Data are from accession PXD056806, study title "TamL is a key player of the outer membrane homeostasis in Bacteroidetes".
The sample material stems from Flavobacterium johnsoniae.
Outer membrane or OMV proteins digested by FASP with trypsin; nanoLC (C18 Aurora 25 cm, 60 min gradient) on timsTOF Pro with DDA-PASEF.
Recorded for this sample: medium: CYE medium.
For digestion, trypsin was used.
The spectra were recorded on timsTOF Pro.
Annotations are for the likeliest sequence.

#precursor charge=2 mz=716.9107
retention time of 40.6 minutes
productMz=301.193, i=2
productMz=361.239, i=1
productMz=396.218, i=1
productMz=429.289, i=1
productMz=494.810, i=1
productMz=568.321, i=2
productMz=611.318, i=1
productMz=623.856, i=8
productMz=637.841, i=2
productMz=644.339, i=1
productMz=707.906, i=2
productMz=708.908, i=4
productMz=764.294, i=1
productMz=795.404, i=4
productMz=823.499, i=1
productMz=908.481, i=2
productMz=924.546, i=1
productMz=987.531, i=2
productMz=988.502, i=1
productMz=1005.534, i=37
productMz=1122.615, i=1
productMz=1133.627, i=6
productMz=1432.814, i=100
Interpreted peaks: p 1432.81, y9 1005.53, y11(2+) 623.86, y10 1133.63, y7 795.40, y8 908.48, y9-H2O 987.53, p-H2O(2+) 707.91, b9 924.55, y9-NH3 988.50, int(PIGQTF) 644.34, b8 823.50
Assignment: SVLKPIGQTFTNK
Estimated confidence: firm
Mods: none
Formula: C65H109N17O19
Mass error: -1.2 ppm
Explained intensity: 90%
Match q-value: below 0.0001
Species: Flavobacterium johnsoniae
Order taken from the database: S1-V2, G7-Q8, F10-K13